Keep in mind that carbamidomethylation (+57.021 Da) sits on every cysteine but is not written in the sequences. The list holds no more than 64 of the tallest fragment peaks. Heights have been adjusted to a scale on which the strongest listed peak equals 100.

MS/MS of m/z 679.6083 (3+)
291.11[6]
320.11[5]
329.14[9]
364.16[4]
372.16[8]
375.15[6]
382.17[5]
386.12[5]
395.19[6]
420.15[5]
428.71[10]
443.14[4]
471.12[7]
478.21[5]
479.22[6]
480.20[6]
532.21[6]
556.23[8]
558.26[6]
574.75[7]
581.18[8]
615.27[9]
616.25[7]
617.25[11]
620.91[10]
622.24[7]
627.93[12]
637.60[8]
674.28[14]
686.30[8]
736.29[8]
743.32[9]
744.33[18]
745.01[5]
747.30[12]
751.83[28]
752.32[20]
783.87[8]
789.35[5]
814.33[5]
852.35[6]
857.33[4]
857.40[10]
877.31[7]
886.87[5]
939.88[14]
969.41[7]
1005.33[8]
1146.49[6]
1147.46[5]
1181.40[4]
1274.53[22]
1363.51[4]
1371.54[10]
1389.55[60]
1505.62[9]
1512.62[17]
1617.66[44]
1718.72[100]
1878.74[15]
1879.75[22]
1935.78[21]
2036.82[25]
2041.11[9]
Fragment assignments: y3 +CGK 364.16, y4 +N 478.21, y5 +H 615.27, y6 +A 686.30, y7 +G 743.32, y7++ 372.16, y8++ +I 428.71, y11 +ECE 1274.53, y12 +N[+0.9840] 1389.55, y13++ +I 751.83, y14 +D 1617.66, y15 +T 1718.72, y16 +C 1878.74, y16++ 939.88, y17 +G 1935.78, b4 420.15, b10 1181.40, y12-H2O 1371.54, a3 291.11, precursor 2036.82, y16 13C 1879.75
Possible sequences:
- TGCTDIN[+0.9840]ECEIGAHNCGK (confidence 0.98)
Modified residues: deamidation on N7; Elemental formula: C78H125N25O33S3; Precursor error: -0.1 ppm; Matched intensity: 56%; Cleavages seen: 13 of 17; Source protein: Fibrillin-1 (FBN1, P35555); Residues: 1318-1335; Taxon: Homo sapiens; Order not shown by the fragments: E8-E10, C16-K18

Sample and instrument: Species sampled: Homo sapiens. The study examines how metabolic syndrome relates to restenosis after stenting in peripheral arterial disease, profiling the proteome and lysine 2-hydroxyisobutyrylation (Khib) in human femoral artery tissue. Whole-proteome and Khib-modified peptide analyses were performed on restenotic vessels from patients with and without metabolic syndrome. Tissue ground in liquid nitrogen, lysed in Triton X-100 buffer with protease inhibitors, acetone precipitated, trypsin digested, reduced and alkylated, desalted on Strata X SPE; Khib peptide enrichment for the modification analysis; timsTOF Pro LC-MS/MS. For digestion, trypsin was used. Mass spectrometer used: timsTOF Pro. The peak lists were processed by MaxQuant, which moves fragments of known charge to their 1+ m/z.